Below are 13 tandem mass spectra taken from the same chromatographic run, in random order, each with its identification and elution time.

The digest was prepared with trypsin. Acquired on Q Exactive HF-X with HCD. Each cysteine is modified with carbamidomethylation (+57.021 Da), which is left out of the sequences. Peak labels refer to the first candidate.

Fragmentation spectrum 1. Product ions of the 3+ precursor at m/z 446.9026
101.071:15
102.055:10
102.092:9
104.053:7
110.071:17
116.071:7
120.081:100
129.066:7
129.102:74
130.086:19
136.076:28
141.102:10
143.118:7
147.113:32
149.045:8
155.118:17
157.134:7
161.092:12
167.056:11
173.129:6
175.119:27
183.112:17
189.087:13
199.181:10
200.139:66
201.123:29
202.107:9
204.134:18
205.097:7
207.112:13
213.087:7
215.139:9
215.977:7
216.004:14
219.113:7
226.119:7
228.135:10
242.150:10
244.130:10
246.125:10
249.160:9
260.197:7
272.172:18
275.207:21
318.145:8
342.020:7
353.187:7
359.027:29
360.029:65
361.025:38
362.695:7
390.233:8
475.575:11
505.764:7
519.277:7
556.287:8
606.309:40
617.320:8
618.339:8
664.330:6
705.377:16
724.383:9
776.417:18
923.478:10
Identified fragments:
147.11 → y1
204.13 → y2
390.23 → y4
519.28 → y5
923.48 → y8
505.76 → y9^2+
129.10 → y1-H2O
130.09 → y1-NH3
776.42 → y7-H2O
143.12 → a2
226.12 → internal-VSG-H2O
244.13 → internal-VSG
102.06 → immonium E
120.08 → immonium F
Hits:
1) LGSASEFKEVSGK: fairly confident
Elution time: 43.2 minutes

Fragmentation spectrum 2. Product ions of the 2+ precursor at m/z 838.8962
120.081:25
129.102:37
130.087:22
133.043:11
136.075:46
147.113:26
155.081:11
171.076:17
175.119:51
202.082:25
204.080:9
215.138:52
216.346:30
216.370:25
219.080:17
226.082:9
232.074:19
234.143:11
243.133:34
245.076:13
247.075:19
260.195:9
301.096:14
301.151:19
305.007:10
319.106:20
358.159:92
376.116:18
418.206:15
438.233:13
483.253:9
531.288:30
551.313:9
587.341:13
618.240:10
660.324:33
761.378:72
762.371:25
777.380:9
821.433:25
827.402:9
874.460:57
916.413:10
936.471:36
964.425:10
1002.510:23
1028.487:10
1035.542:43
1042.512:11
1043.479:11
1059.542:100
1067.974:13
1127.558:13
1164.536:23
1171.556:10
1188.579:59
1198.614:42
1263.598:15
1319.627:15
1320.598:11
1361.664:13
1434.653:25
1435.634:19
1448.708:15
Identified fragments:
175.12 → y1
418.21 → y3
531.29 → y4
660.32 → y5
761.38 → y6
874.46 → y7
1002.51 → y8
1059.54 → y9
1188.58 → y10
1319.63 → y11
1434.65 → y12
243.13 → b2
358.16 → b3
618.24 → b5
916.41 → b8
1042.51 → y9-NH3
1171.56 → y10-NH3
215.14 → a2
219.08 → internal-DM-CO
245.08 → internal-ED
247.08 → internal-DM
376.12 → internal-EDM
Hits:
1) LEDMEGQLTELNER: confident
Elution time: 60.3 minutes

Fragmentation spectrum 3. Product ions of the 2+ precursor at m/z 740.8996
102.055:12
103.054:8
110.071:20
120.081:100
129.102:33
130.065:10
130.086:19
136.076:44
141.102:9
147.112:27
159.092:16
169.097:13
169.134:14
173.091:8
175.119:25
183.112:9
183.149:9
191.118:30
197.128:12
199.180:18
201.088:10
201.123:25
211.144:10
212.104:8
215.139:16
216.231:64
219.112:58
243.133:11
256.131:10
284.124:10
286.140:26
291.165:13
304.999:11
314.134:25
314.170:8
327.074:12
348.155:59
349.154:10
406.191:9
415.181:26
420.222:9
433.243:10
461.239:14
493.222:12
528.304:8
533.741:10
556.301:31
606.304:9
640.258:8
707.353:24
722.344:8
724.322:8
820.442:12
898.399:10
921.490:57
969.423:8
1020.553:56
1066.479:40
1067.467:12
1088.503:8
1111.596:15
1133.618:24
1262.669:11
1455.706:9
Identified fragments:
147.11 → y1
291.17 → y3
406.19 → y4
493.22 → y5
606.30 → y6
707.35 → y7
820.44 → y8
921.49 → y9
1020.55 → y10
1262.67 → y12
219.11 → b2
348.16 → b3
461.24 → b4
129.10 → y1-H2O
130.09 → y1-NH3
191.12 → a2
433.24 → a4
173.09 → internal-AE-CO
183.11 → internal-VT-H2O
197.13 → internal-TL-H2O
201.09 → internal-AE
201.12 → internal-VT
215.14 → internal-TL
243.13 → internal-EI
314.17 → internal-AEI
102.06 → immonium E
120.08 → immonium F
Hits:
1) FAEIVTLTLSDGSK: confident
Elution time: 76.5 minutes

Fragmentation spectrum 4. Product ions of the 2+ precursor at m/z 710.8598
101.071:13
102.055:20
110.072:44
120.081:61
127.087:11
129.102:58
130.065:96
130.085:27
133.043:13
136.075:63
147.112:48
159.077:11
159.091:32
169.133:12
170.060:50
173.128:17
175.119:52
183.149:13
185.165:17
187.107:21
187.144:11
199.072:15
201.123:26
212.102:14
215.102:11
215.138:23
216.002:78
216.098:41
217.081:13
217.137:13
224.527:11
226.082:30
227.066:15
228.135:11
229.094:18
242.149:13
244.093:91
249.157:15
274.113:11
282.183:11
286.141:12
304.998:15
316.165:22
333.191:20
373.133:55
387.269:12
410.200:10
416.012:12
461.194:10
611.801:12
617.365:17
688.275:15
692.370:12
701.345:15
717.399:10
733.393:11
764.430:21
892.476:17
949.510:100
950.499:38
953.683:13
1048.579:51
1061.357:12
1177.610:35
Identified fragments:
175.12 → y1
387.27 → y3
617.37 → y5
764.43 → y6
892.48 → y7
949.51 → y8
1048.58 → y9
1177.61 → y10
244.09 → b2
373.13 → b3
226.08 → b2-H2O
227.07 → b2-NH3
216.10 → a2
286.14 → internal-EVG
101.07 → immonium Q
102.06 → immonium E
120.08 → immonium F
Hits:
1) NEEVGQFTELVR: confident
Elution time: 64.4 minutes

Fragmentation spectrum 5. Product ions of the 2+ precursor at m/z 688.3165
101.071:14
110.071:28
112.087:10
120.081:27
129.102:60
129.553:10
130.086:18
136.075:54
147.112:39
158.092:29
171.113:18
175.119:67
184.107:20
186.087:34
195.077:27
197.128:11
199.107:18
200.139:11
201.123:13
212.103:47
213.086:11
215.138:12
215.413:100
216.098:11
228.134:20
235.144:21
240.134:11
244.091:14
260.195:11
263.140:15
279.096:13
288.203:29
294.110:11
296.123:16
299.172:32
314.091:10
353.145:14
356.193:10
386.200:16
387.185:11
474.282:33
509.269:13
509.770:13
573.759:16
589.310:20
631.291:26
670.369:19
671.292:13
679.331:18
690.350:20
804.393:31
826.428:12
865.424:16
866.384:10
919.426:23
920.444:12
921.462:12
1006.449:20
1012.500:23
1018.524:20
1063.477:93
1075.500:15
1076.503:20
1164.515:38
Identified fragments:
175.12 → y1
288.20 → y2
474.28 → y3
589.31 → y4
690.35 → y5
804.39 → y6
919.43 → y7
1006.45 → y8
1063.48 → y9
1164.52 → y10
631.29 → y11^2+
212.10 → b2
158.09 → y1-NH3
573.76 → y10-H2O^2+
195.08 → b2-NH3
296.12 → b3-NH3
353.15 → b4-NH3
184.11 → a2
112.09 → immonium R-NH3
Hits:
1) NPTGSDNTDWIR: confident
Elution time: 47.1 minutes

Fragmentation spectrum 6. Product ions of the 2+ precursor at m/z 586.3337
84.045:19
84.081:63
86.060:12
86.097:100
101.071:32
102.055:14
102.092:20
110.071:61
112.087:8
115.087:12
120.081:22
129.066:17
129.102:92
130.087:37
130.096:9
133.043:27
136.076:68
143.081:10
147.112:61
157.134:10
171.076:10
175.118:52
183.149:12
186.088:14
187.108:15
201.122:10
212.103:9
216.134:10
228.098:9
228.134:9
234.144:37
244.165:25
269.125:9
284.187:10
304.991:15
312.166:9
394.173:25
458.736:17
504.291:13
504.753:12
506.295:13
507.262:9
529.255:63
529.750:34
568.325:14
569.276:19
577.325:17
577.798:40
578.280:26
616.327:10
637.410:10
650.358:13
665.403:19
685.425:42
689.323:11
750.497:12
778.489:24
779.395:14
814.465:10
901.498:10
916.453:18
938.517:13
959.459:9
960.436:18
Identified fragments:
147.11 → y1
234.14 → y2
394.17 → y3
507.26 → y4
186.09 → b2
665.40 → b6
778.49 → b7
938.52 → b8
129.10 → y1-H2O
130.09 → y1-NH3
216.13 → y2-H2O
101.07 → a1
637.41 → a6
750.50 → a7
577.33 → precursor-H2O^2+
84.05 → immonium Q-NH3
84.08 → immonium K-NH3
86.10 → immonium L/I
112.09 → immonium R-NH3
133.04 → immonium C(cam)
Hits:
1) QGRPIILCSK: confident
Elution time: 37.4 minutes

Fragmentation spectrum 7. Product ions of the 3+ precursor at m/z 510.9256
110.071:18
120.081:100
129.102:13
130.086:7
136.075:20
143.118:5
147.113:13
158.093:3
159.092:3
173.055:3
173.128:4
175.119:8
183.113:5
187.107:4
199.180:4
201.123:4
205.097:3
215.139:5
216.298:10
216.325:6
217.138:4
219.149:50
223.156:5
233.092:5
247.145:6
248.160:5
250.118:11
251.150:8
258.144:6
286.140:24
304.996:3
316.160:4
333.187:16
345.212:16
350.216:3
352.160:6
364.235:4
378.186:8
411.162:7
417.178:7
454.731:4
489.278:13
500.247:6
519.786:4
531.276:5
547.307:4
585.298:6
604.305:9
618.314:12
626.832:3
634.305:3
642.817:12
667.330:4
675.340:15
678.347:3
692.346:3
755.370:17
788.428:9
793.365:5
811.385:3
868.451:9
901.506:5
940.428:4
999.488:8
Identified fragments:
147.11 → y1
248.16 → y2
345.21 → y3
531.28 → y5
618.31 → y6
755.37 → y7
378.19 → y7^2+
868.45 → y8
999.49 → y9
500.25 → y9^2+
585.30 → y11^2+
642.82 → y12^2+
692.35 → y13^2+
247.15 → b2
129.10 → y1-H2O
130.09 → y1-NH3
634.31 → y12-NH3^2+
219.15 → a2
173.06 → internal-DG
223.16 → internal-IH-CO
251.15 → internal-IH
286.14 → internal-DGL
411.16 → internal-HSGE
417.18 → internal-DGLM
110.07 → immonium H
120.08 → immonium F
Hits:
1) FVDGLMIHSGEPTK: confident
Elution time: 55.3 minutes

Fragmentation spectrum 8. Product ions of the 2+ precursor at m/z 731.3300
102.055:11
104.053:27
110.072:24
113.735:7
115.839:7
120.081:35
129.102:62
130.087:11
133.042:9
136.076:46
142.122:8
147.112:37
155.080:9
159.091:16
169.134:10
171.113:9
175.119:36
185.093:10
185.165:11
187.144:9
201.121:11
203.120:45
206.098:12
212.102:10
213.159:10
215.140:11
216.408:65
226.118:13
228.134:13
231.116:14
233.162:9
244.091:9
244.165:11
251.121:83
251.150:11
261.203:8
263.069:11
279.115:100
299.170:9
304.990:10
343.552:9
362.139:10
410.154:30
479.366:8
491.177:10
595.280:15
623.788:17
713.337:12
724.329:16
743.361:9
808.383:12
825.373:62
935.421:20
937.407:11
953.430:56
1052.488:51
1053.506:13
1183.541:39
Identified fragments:
175.12 → y1
595.28 → y4
724.33 → y5
825.37 → y6
953.43 → y7
1052.49 → y8
1183.54 → y9
279.12 → b2
410.15 → b3
935.42 → y7-H2O
251.12 → a2
203.12 → internal-MV-CO
228.13 → internal-VQ
231.12 → internal-MV
102.06 → immonium E
104.05 → immonium M
120.08 → immonium F
136.08 → immonium Y
Hits:
1) MFMVQTEEQYR: confident
Elution time: 56.8 minutes

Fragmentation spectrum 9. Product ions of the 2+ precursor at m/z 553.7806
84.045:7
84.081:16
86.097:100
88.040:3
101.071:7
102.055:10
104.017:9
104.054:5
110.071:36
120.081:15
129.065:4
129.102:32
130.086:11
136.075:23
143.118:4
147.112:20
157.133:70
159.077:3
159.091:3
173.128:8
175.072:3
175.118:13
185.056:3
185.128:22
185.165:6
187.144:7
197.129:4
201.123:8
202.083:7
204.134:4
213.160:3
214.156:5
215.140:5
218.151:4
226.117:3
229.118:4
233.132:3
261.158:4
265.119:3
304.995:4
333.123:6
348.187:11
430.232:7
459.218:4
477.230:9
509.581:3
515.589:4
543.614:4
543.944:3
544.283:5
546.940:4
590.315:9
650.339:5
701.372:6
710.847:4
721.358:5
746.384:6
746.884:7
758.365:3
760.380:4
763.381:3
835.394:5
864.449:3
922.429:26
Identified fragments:
147.11 → y1
261.16 → y2
348.19 → y3
477.23 → y4
590.32 → y5
721.36 → y6
835.39 → y7
922.43 → y8
185.13 → b2
129.10 → y1-H2O
130.09 → y1-NH3
459.22 → y4-H2O
157.13 → a2
173.13 → internal-LS-CO
201.12 → internal-LS
202.08 → internal-SN
333.12 → internal-SNM
84.05 → immonium E-H2O
84.08 → immonium K-NH3
86.10 → immonium L/I
102.06 → immonium E
104.05 → immonium M
Hits:
1) ALSNMLESNK: confident
Elution time: 44.9 minutes

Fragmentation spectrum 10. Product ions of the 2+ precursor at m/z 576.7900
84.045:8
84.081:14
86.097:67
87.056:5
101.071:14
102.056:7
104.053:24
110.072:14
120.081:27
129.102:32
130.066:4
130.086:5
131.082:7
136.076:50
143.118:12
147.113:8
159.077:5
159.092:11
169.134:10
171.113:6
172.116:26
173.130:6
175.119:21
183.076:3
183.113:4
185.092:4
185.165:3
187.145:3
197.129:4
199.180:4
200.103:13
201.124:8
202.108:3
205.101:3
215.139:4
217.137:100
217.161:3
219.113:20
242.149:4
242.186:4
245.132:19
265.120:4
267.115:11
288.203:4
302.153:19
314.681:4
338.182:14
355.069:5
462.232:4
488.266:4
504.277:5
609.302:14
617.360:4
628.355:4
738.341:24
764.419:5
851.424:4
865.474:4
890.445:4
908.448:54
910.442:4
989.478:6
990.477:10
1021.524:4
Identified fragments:
175.12 → y1
462.23 → y4
609.30 → y5
738.34 → y6
851.42 → y7
908.45 → y8
1021.52 → y9
245.13 → b2
302.15 → b3
890.45 → y8-H2O
217.14 → a2
131.08 → internal-TG-CO
143.12 → internal-IG-CO
159.08 → internal-TG
171.11 → internal-IG
84.05 → immonium E-H2O
86.10 → immonium L/I
102.06 → immonium E
104.05 → immonium M
120.08 → immonium F
Hits:
1) MIGIEFTGER: confident
Elution time: 63.9 minutes

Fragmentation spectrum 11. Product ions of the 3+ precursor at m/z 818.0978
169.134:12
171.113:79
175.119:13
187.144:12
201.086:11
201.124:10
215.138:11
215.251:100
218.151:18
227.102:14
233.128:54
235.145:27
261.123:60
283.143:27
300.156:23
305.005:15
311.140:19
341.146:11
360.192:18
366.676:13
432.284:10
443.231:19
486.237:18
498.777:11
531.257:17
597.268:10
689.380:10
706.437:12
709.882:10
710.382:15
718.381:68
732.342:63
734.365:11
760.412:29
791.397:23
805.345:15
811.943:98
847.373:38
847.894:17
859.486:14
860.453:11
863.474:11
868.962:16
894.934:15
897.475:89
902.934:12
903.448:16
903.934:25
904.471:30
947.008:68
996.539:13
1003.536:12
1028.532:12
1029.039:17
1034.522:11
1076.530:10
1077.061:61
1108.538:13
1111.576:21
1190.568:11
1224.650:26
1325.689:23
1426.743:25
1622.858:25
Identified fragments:
218.15 → y2
432.28 → y4
689.38 → y6
760.41 → y7
859.49 → y8
996.54 → y9
498.78 → y9^2+
1111.58 → y10
1224.65 → y11
1325.69 → y12
1426.74 → y13
1622.86 → y15
811.94 → y15^2+
868.96 → y16^2+
897.48 → y17^2+
947.01 → y18^2+
1028.53 → y19^2+
1077.06 → y20^2+
718.38 → y20^3+
171.11 → b2
300.16 → b3
201.12 → y2-NH3
860.45 → y16-NH3^2+
187.14 → internal-TL-CO
201.09 → internal-AE
215.14 → internal-TL
227.10 → internal-EP
233.13 → internal-PY-CO
261.12 → internal-PY
360.19 → internal-PYV
531.26 → internal-PYVGN
1029.04 → y19^2+ isotope
Hits:
1) VAEPYVGNPVTTLDHVAEQTLAK: confident
Elution time: 85.9 minutes

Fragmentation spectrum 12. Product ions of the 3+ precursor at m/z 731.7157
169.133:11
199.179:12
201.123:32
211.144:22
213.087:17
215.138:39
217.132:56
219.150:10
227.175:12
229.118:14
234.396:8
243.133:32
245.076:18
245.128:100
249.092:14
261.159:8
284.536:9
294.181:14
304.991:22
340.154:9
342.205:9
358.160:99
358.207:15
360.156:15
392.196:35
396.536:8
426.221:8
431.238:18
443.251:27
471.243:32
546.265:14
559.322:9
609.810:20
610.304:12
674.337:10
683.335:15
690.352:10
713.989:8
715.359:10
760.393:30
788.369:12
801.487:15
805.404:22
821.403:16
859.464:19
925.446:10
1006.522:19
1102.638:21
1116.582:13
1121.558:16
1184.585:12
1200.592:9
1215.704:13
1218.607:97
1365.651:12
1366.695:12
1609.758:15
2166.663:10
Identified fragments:
294.18 → y2
431.24 → y3
546.27 → y4
760.39 → y6
859.46 → y7
1006.52 → y8
1121.56 → y9
1218.61 → y10
609.81 → y10^2+
805.40 → y13^2+
243.13 → b2
358.16 → b3
471.24 → b4
1200.59 → y10-H2O
674.34 → y11-H2O^2+
215.14 → a2
443.25 → a4
199.18 → internal-IL-CO
201.12 → internal-VT
211.14 → internal-LP
213.09 → internal-PD
217.13 → internal-PF-CO
227.18 → internal-IL
229.12 → internal-DI
245.08 → internal-ED
245.13 → internal-PF
360.16 → internal-FPD
392.20 → internal-PFF
Hits:
1) IEDILPFFPDFVTIDHFK: confident
Elution time: 96.9 minutes

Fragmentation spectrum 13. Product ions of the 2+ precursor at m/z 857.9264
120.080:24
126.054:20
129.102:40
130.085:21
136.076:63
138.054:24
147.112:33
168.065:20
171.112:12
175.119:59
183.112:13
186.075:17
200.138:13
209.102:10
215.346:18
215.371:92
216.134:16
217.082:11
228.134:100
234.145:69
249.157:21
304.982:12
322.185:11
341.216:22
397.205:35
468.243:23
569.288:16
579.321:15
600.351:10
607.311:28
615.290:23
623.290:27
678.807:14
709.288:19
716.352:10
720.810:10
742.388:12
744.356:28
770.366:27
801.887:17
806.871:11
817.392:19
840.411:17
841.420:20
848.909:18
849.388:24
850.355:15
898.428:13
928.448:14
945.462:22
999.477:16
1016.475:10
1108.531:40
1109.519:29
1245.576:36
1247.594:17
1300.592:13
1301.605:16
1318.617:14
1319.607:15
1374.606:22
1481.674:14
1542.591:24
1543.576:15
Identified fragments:
147.11 → y1
234.15 → y2
397.21 → y3
468.24 → y4
569.29 → y5
716.35 → y6
817.39 → y7
945.46 → y8
1108.53 → y9
1245.58 → y10
623.29 → y10^2+
1374.61 → y11
744.36 → y12^2+
228.13 → b2
341.22 → b3
607.31 → b5
770.37 → b6
898.43 → b7
999.48 → b8
1247.59 → b10
1318.62 → b11
1481.67 → b12
129.10 → y1-H2O
130.09 → y1-NH3
216.13 → y2-H2O
928.45 → y8-NH3
678.81 → y11-H2O^2+
615.29 → b10-H2O^2+
1301.61 → b11-NH3
200.14 → a2
579.32 → a5
848.91 → precursor-H2O^2+
849.39 → precursor-NH3^2+
120.08 → immonium F
136.08 → immonium Y
Hits:
1) LNIEHYQTFTAYSK: confident
Elution time: 56.2 minutes